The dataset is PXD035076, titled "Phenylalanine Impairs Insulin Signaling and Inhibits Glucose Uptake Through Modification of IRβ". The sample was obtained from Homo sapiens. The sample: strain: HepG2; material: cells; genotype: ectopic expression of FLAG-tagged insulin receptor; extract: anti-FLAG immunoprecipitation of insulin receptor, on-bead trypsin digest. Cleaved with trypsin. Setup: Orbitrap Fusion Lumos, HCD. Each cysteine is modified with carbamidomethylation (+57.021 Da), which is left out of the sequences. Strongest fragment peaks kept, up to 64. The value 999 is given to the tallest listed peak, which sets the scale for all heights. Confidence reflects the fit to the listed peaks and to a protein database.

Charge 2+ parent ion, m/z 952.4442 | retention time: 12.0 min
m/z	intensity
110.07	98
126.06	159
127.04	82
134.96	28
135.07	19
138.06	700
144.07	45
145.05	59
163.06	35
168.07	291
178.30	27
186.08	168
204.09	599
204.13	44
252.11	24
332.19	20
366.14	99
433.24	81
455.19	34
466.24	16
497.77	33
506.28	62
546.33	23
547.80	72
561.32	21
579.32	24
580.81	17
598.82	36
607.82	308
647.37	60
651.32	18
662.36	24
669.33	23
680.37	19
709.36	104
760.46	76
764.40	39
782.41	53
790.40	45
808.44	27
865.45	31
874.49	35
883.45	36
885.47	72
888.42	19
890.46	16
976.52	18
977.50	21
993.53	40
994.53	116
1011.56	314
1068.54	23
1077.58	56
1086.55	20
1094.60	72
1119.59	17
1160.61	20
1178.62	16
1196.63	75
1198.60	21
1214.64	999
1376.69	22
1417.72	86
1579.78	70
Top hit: HN[Glycan:HexNAc2Hex3]LTITQGK (prob. 90%)
PTMs: an N-glycan of composition HexNAc2Hex3 on N2; Chemical formula: C77H130N16O39; Monoisotopic mass: 1902.8681 Da; Error: +3.0 ppm; Explained intensity: 76%; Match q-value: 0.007; Protein match: Insulin receptor (INSR, P06213); Species: Homo sapiens; Neutral mass: 1902.874 Da; Residues whose order the peaks leave open: none
Fragment matches: y2 (204.13) | y3 (332.19) | y4 (433.24) | y5 (546.33) | y6 (647.37) | y7 (760.46) | y8 (874.49) | b2 (252.11) | b4 (466.24) | b5 (579.32) | b6 (680.37) | b7 (808.44) | b8 (865.45) | b5-H2O (561.32) | b6-H2O (662.36) | oxonium HexNAc fragment (138.06) | oxonium HexNAc fragment (144.07) | oxonium HexNAc-2H2O (168.07) | oxonium HexNAc-H2O (186.08) | oxonium HexNAc (204.09) | oxonium HexHexNAc (366.14) | Y0++ (506.28) | Y1++ (607.82) | Y2++ (709.36) | Y3++ (790.40) | Y0 (1011.56) | Y1 (1214.64) | Y2 (1417.72) | Y3 (1579.78) | imm. H (110.07)